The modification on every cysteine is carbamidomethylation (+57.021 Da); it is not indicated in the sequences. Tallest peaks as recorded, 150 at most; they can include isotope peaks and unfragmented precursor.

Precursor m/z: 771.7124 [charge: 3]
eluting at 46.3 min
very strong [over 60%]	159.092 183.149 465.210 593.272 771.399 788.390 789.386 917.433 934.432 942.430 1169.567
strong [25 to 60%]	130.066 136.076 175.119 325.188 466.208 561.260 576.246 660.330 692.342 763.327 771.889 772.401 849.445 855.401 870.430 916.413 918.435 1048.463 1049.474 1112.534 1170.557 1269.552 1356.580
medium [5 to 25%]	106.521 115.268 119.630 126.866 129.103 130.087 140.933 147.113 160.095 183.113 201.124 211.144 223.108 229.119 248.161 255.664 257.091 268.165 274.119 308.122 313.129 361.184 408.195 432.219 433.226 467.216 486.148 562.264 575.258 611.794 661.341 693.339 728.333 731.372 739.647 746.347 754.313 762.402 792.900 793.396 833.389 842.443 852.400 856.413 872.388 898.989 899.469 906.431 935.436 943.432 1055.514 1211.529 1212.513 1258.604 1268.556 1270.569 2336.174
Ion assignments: {"942.430": "y8", "183.149": "int. PI-CO", "1169.567": "y11", "934.432": "b8", "465.210": "y4", "593.272": "y5", "692.342": "y6", "136.076": "Imm-Y", "855.401": "y7", "916.413": "b8-H2O", "1112.534": "y10", "870.430": "b8-CH4SO", "325.188": "int. PIGG", "576.246": "y5-NH3", "746.347": "b6", "201.124": "a2", "211.144": "int. PI", "575.258": "y5-H2O", "693.339": "y6 iso1", "906.431": "a8", "935.436": "b8 iso1", "1258.604": "b12", "147.113": "y1", "129.103": "y1-H2O", "833.389": "b7", "408.195": "y3", "1055.514": "y9", "248.161": "y2", "728.333": "b6-H2O", "943.432": "y8 iso1", "229.119": "b2", "268.165": "int. PIG", "130.087": "y1-NH3"}
Possible peptides:
1) EVDRM[Oxidation]VSTPIGGLSYVQGCTK [confident]
Chemical formula: C97H161N27O34S2; Bonds covered: 15 of 20; Protein match: Medium-chain acyl-CoA ligase ACSF2, mitochondrial (ACSF2, Q96CM8); Residues: 46-66; Residues the ladder does not order: E1-V2, D3-V6, P9-I10
Likely co-fragmented peptide: WSGYMEGAVEAGER, 2+, precursor 771.34. Ions: y1 175.119, b2 274.119, y3 361.184, y4 432.219, y5 561.260, y6 660.330, y7 731.372, y8 788.390, y9 917.433, y11 1211.529, y12 1268.556

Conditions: The sample is from Homo sapiens. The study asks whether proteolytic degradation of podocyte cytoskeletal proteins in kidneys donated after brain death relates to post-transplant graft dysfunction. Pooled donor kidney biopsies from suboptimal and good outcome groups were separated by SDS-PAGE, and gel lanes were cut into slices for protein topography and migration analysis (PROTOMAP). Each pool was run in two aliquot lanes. Sample conditions: run type: fraction series; material: kidney cortex biopsy, pooled; fraction: gel slice 12. The digest was prepared with trypsin. The peptides were measured on Q Exactive HF.